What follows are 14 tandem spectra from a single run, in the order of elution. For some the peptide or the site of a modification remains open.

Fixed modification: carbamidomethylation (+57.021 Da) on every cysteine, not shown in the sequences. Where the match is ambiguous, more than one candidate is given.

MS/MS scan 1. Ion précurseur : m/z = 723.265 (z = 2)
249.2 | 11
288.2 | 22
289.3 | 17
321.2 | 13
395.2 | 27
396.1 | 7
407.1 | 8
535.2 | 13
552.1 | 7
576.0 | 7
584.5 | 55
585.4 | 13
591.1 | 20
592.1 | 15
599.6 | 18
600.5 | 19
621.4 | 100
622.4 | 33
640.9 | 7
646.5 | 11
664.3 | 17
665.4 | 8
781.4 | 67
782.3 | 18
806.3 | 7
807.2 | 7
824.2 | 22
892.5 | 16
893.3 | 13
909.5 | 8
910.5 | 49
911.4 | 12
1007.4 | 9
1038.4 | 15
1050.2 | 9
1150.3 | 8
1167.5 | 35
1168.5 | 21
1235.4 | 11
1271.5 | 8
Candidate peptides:
* MDCQECPEGYR at M+1 | 90%
Matched peaks: 395.2 = y3, 621.4 = y5, 781.4 = y6, 910.5 = y7, 1038.4 = y8, 407.1 = b3, 535.2 = b4, 664.3 = b5, 824.2 = b6, 321.2 = y2-17, 892.5 = y7-18, 806.3 = b6-18, 807.2 = b6-17, 396.1 = y3 isotope, 622.4 = y5 isotope, 665.4 = b5 isotope, 782.3 = y6 isotope, 911.4 = y7 isotope

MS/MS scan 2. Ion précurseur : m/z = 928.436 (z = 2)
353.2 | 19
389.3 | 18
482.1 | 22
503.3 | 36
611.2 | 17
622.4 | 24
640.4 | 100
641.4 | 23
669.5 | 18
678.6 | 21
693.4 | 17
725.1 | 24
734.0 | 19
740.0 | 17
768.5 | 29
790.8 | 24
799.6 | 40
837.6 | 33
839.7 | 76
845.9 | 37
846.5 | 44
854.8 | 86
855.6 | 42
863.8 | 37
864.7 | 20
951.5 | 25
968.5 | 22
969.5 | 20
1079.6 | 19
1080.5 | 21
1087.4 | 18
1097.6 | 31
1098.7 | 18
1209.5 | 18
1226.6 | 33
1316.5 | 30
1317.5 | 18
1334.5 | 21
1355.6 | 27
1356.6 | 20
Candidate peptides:
* EQLEEEEEAKHNLEK at M+1 | 90%
Matched peaks: 389.3 = y3, 503.3 = y4, 640.4 = y5, 768.5 = y6, 839.7 = y7, 968.5 = y8, 1097.6 = y9, 1226.6 = y10, 1355.6 = y11, 678.6 = y11^2+, 799.6 = y13^2+, 863.8 = y14^2+, 1087.4 = b9, 622.4 = y5-18, 951.5 = y8-17, 1079.6 = y9-18, 1080.5 = y9-17, 1209.5 = y10-17, 669.5 = y11-18^2+, 353.2 = b3-18, 482.1 = b4-18, 611.2 = b5-18, 734.0 = b12^2+ or y12-18^2+, 641.4 = y5 isotope, 1098.7 = y9 isotope, 1356.6 = y11 isotope

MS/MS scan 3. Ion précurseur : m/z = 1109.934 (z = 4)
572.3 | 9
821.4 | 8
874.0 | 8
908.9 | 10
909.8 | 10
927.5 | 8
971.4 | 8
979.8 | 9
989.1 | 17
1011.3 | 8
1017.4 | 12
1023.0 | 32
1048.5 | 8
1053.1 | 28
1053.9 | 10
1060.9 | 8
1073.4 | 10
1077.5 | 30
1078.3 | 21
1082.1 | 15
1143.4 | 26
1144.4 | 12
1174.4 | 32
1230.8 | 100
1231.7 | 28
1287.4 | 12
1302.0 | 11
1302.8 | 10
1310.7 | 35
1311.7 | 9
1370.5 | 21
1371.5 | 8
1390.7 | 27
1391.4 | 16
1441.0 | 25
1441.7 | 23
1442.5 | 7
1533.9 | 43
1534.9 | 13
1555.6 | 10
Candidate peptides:
* DIGCDQHTSCPVGQTCCPSLGGSWACCQLPHAVCCEDR at M+1 | 65%
* DIGCDQHTSCPVGQTCCPSLGGSWACCQ[Deamidated]LPHAVCCEDR | 10%
* DIGCDQHTSCPVGQ[Deamidated]TCCPSLGGSWACCQLPHAVCCEDR | 5%
Matched peaks, taking the likeliest candidate: 1143.4 = y9, 572.3 = y9^2+, 1230.8 = y21^2+, 1310.7 = y22^2+, 874.0 = y22^3+, 1390.7 = y23^2+, 1533.9 = y26^2+, 1023.0 = y26^3+, 1174.4 = b10, 1370.5 = b12, 1555.6 = b14, 908.9 = b16^2+, 989.1 = b17^2+, 1082.1 = y18^2+ or y28-18^3+, 1302.0 = y22-17^2+ or y22-18^2+, 1441.0 = y24^2+ or y37^3+, 1144.4 = y9 isotope, 1371.5 = b12 isotope

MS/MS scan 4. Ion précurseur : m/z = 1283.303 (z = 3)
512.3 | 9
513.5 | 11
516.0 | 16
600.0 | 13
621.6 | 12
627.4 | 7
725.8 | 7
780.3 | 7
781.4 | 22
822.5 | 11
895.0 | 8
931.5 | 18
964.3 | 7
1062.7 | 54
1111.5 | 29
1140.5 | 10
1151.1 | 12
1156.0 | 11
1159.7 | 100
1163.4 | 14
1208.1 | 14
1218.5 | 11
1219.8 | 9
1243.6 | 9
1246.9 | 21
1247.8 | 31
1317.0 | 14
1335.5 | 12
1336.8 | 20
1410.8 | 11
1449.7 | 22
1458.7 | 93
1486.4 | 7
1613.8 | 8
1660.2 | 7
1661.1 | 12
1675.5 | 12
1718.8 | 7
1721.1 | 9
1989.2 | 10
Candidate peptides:
* ALDEVTSSQPPPLPPPPPPAQETQEPSPILDSEETR at M+1 | 90%
Matched peaks: 1243.6 = y11, 1062.7 = y19^2+, 1111.5 = y20^2+, 1159.7 = y21^2+, 1208.1 = y22^2+, 1458.7 = y27^2+, 1660.2 = y31^2+, 931.5 = b9, 1335.5 = b13, 1989.2 = b20, 1613.8 = b31^2+, 1247.8 = y23-18^2+, 1449.7 = y27-18^2+

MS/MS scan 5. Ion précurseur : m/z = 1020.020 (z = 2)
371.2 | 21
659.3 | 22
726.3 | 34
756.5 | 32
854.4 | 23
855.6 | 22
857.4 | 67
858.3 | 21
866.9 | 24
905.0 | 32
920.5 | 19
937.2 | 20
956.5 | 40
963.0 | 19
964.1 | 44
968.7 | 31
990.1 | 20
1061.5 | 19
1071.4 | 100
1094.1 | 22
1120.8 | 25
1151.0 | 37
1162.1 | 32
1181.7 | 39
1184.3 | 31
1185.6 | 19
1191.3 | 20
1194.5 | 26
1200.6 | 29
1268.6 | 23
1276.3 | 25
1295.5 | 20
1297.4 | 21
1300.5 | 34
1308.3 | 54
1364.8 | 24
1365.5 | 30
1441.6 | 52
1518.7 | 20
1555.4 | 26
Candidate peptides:
* IQEIIEQLDVTTSEYEK at M+1 | 90%
Matched peaks: 756.5 = y6, 857.4 = y7, 956.5 = y8, 1071.4 = y9, 1441.6 = y12, 963.0 = y16^2+, 371.2 = b3, 726.3 = b6, 854.4 = b7, 1181.7 = b10, 1295.5 = y11-17, 858.3 = y7 isotope

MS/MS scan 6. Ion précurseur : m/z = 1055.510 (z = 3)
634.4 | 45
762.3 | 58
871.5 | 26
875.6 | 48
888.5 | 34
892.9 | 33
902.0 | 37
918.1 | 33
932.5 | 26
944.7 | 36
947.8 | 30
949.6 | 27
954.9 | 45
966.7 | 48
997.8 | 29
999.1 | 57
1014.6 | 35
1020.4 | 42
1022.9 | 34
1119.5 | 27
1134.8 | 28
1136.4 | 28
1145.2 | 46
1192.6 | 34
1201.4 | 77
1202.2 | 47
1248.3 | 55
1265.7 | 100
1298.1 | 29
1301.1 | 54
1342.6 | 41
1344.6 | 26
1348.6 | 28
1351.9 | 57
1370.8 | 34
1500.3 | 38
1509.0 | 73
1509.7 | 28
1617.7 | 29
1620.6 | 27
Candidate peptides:
* ALEQQVEEM[Oxidation]KTQLEELEDELQATEDAK at M+1 | 90%
Matched peaks: 634.4 = y6, 762.3 = y7, 875.6 = y8, 1119.5 = y10, 1298.1 = y22^2+, 902.0 = b15^2+, 1022.9 = b17^2+, 1145.2 = b19^2+, 1201.4 = b20^2+, 1265.7 = b21^2+, 1301.1 = b22^2+, 1351.9 = b23^2+, 1509.0 = b26^2+, 1344.6 = y12-17, 949.6 = b16-18^2+, 1136.4 = b19-17^2+ or b19-18^2+, 1248.3 = y11 or y21^2+

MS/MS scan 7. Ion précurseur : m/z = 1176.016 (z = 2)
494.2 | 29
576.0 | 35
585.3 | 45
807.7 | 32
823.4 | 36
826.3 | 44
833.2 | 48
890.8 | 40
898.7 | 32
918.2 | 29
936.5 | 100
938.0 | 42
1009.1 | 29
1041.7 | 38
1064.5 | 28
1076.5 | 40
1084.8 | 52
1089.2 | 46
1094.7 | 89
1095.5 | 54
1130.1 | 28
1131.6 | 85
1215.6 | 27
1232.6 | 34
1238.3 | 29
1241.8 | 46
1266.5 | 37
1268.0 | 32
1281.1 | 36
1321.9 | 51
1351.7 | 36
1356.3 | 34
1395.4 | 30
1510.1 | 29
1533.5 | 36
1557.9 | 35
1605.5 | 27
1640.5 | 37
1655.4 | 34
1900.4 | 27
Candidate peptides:
* NAFACFDEEATGTIQEDYLR at M+1 | 60%
Matched peaks: 823.4 = y6, 936.5 = y7, 1094.7 = y9, 1266.5 = y11, 1395.4 = y12, 826.3 = b7, 1238.3 = b11-18

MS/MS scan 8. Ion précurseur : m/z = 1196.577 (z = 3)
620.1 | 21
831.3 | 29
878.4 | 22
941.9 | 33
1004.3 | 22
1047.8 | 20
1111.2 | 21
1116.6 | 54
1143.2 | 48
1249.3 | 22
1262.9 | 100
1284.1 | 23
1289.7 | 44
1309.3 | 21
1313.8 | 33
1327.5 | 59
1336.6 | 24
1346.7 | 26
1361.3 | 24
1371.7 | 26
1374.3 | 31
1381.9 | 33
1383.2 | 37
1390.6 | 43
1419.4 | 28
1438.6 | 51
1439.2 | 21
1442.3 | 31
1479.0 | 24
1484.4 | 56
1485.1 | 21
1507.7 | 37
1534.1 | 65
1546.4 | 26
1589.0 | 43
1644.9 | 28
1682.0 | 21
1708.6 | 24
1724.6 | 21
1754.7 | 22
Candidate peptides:
* FQSSAVMALQEACEAYLVGLFEDTNLCAIHAK at M+1 | 20%
* FQSSAVMALQ[Deamidated]EACEAYLVGLFEDTNLCAIHAK | 20%
* FQSSAVMALQEACEAYLVGLFEDTN[Deamidated]LCAIHAK | 5%
Matched peaks, taking the likeliest candidate: 1589.0 = y14, 1262.9 = y22^2+, 1383.2 = y24^2+, 1484.4 = y26^2+, 1534.1 = y27^2+, 620.1 = b6

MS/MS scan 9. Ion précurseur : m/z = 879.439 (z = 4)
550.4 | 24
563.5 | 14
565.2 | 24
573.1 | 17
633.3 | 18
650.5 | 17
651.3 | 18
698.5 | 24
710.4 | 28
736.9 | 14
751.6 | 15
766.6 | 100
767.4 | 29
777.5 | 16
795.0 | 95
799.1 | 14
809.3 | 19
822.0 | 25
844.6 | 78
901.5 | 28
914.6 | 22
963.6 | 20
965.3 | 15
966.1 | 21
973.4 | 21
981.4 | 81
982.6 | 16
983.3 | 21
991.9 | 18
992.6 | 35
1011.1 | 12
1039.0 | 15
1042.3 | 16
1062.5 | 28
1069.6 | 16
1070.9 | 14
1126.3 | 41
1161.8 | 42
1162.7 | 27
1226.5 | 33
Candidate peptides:
* FQSSAVMALQEASEAYLVGLFEDTNLCAIHAK at M+1 | 60%
* FQSSAVMALQEASEAYLVGLFEDTN[Deamidated]LCAIHAK | 20%
A deamidated peptide is hard to tell from a heavier isotope of the unmodified one.
Matched peaks, taking the likeliest candidate: 766.6 = y13^2+, 795.0 = y14^2+, 844.6 = y15^2+, 1126.3 = y20^2+, 1161.8 = y21^2+, 1226.5 = y22^2+, 963.6 = b18^2+, 991.9 = b19^2+

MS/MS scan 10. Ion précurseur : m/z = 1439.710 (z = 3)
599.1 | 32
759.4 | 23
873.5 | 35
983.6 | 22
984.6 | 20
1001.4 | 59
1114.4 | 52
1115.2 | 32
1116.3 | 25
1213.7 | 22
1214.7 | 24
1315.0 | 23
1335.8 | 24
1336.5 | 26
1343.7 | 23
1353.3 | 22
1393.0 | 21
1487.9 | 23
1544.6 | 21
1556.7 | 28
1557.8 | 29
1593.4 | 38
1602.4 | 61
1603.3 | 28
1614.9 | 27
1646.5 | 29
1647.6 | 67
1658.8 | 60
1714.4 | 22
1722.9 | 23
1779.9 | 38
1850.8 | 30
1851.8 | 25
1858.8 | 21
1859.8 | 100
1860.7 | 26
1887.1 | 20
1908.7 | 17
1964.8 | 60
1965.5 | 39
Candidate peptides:
* FLGPEIFFHPEFANPDFTQ[Deamidated]PISEVVDEVIQNCPIDVR | 40%
* FLGPEIFFHPEFAN[Deamidated]PDFTQPISEVVDEVIQNCPIDVR | 15%
Too few site-determining ions to place the modification firmly.
Matched peaks, taking the likeliest candidate: 599.1 = y5, 759.4 = y6, 873.5 = y7, 1001.4 = y8, 1114.4 = y9, 1213.7 = y10, 1556.7 = y13, 1336.5 = y23^2+, 1393.0 = y24^2+, 1614.9 = y28^2+, 1887.1 = y32^2+, 1646.5 = b14, 1858.8 = b16, 1487.9 = b26^2+, 1602.4 = b28^2+, 1658.8 = b29^2+, 1722.9 = b30^2+, 1779.9 = b31^2+, 1859.8 = b32^2+, 1908.7 = b33^2+, 1964.8 = b34^2+, 1214.7 = b21-18^2+, 1593.4 = b28-18^2+, 1850.8 = b32-18^2+, 1115.2 = y9 isotope, 1557.8 = y13 isotope

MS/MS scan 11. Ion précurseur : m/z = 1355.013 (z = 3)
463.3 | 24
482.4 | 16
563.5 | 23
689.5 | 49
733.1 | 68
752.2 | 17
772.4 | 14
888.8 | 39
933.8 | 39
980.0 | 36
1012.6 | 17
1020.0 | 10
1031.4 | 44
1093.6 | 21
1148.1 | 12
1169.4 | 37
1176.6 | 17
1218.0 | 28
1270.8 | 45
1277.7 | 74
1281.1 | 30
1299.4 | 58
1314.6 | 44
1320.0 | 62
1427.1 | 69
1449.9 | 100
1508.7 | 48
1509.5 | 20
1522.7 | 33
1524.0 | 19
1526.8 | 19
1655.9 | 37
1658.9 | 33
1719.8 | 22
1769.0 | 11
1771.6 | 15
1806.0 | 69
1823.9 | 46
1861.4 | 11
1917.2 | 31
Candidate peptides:
* NLVLVDELDSLSPILFCQIADLANEDTPQ[Deamidated]LYVACGR | 15%
* NLVLVDELDSLSPILFCQIADLANEDTPQLYVACGR at M+1 | 15%
* NLVLVDELDSLSPILFCQIADLAN[Deamidated]EDTPQLYVACGR | 10%
* NLVLVDELDSLSPILFCQ[Deamidated]IADLANEDTPQLYVACGR | 10%
Matched peaks, taking the likeliest candidate: 463.3 = y4, 1524.0 = y13, 1148.1 = y20^2+, 1427.1 = y25^2+, 1526.8 = y27^2+, 1508.7 = b14, 1769.0 = b16, 1270.8 = b23^2+, 1449.9 = b26^2+, 1020.0 = b18-18^2+, 1509.5 = b14 isotope

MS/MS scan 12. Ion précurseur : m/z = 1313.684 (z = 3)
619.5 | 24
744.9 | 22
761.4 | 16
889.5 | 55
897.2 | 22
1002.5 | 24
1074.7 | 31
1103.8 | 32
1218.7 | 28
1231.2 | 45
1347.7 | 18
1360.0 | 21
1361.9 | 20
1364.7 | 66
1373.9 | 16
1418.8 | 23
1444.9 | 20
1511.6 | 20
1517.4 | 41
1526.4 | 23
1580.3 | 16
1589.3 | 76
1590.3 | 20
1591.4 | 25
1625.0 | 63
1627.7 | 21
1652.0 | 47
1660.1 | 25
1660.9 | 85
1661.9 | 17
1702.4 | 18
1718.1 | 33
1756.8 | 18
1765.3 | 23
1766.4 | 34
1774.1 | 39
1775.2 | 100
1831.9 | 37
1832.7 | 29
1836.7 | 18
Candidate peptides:
* FEAPEALFQPHLINVEGVGVAELLFNTIQAADIDTR at M+1 | 30%
* FEAPEALFQPHLIN[Deamidated]VEGVGVAELLFNTIQAADIDTR | 25%
* FEAPEALFQ[Deamidated]PHLINVEGVGVAELLFNTIQAADIDTR | 20%
Matched peaks, taking the likeliest candidate: 619.5 = y5, 761.4 = y7, 889.5 = y8, 1002.5 = y9, 1103.8 = y10, 1364.7 = y12, 1517.4 = y28^2+, 1074.7 = b20^2+, 1231.2 = b23^2+, 1589.3 = b29^2+, 1625.0 = b30^2+, 1718.1 = b32^2+, 1347.7 = y12-17, 1831.9 = y34^2+ or b34^2+

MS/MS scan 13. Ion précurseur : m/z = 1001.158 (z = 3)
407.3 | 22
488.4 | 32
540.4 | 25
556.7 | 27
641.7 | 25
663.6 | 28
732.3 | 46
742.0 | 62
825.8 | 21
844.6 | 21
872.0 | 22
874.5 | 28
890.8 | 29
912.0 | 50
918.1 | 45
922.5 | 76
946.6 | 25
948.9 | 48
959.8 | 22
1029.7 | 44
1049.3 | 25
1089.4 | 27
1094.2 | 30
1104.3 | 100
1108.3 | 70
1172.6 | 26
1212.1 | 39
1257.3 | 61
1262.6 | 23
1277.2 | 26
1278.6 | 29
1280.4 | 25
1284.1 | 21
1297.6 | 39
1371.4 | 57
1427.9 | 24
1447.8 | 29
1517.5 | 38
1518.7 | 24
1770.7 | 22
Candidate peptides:
* LEEASLLHQFQADADDIDAWMLDILK at M+1 | 55%
* LEEASLLHQFQ[Deamidated]ADADDIDAWMLDILK | 15%
* LEEASLLHQ[Deamidated]FQADADDIDAWMLDILK | 10%
Matched peaks, taking the likeliest candidate: 488.4 = y4, 732.3 = y6, 918.1 = y7, 1104.3 = y9, 1447.8 = y12, 742.0 = b13^2+, 948.9 = b17^2+, 1257.3 = b22^2+, 1371.4 = b24^2+, 1427.9 = b25^2+, 1278.6 = b11-18, 825.8 = b15-18^2+

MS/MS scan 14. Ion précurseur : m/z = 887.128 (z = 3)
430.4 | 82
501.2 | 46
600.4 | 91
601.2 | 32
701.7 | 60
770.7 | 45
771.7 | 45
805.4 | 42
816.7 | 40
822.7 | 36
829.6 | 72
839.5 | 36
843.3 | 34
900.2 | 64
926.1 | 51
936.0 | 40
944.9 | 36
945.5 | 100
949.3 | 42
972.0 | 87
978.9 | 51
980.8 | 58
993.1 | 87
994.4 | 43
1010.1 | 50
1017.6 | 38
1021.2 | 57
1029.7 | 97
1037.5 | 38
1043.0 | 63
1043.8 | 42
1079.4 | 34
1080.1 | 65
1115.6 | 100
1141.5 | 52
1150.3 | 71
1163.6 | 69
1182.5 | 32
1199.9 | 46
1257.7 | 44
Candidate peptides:
* NAM[Oxidation]QIVGFMDHEAESVLAVVAAVLK at M+1 | 75%
* N[Deamidated]AM[Oxidation]QIVGFMDHEAESVLAVVAAVLK | 10%
A deamidated peptide is hard to tell from a heavier isotope of the unmodified one.
Matched peaks, taking the likeliest candidate: 430.4 = y4, 501.2 = y5, 600.4 = y6, 770.7 = y8, 1043.0 = y20^2+, 1163.6 = y22^2+, 944.9 = b17^2+, 980.8 = b18^2+, 601.2 = y6 isotope

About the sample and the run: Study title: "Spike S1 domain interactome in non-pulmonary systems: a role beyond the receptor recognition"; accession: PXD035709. Taxonomy: Homo sapiens. Affinity purification-mass spectrometry study looking for host membrane proteins that bind the SARS-CoV-2 Spike S1 domain in non-pulmonary human cell lines: kidney HK-2, normal colon NCM460D and colorectal adenocarcinoma Caco-2. Membrane extracts were pre-cleared on naked protein G beads, and that eluate served as the control. The extracts were then pulled down with recombinant S1-Fc immobilized on protein G beads. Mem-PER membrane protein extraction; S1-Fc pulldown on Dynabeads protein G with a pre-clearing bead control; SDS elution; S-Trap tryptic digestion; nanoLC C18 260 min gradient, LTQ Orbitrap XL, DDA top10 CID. Conditions of this sample: strain: HK-2 (kidney); material: cell membrane protein extract; treatment: pre-clearing control (naked protein G beads); extract: protein G bead eluate (5% SDS). Digested with trypsin. The experiment used CID for fragmentation. Fragment tolerance: 0.5 m/z.